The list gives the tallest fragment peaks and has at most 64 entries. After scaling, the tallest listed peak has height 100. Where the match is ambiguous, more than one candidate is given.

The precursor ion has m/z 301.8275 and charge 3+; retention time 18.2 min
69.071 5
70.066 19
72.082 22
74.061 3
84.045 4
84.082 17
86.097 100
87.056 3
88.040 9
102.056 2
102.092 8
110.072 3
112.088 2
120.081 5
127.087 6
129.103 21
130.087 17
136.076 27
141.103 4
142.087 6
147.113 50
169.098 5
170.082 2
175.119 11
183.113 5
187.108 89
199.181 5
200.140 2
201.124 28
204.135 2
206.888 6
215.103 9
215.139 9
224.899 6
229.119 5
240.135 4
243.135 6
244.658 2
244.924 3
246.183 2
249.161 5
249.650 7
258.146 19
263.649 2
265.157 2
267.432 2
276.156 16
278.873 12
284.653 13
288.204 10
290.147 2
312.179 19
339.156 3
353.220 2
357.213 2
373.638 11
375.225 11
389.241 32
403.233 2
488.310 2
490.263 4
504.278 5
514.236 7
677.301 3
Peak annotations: 175.119 (y1) | 312.179 (y2) | 514.236 (y4) | 677.301 (y5) | 339.156 (y5(2+)) | 199.181 (a2) | 86.097 (immonium L/I) | 88.040 (immonium D) | 110.072 (immonium H) | 112.088 (immonium R-17) | 136.076 (immonium Y)
Proposed sequence: IIYSDHR [low]; else IEMPGEVK picked at isotope +1 [very low]
The evidence is split between these peptides.
Neutral mass: 902.461 Da

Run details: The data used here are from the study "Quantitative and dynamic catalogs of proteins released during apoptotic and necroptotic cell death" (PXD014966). Sample from Homo sapiens. Recorded for this sample: time: 7 h; method: label-free. Digest: trypsin. For these spectra the fragmentation method was HCD.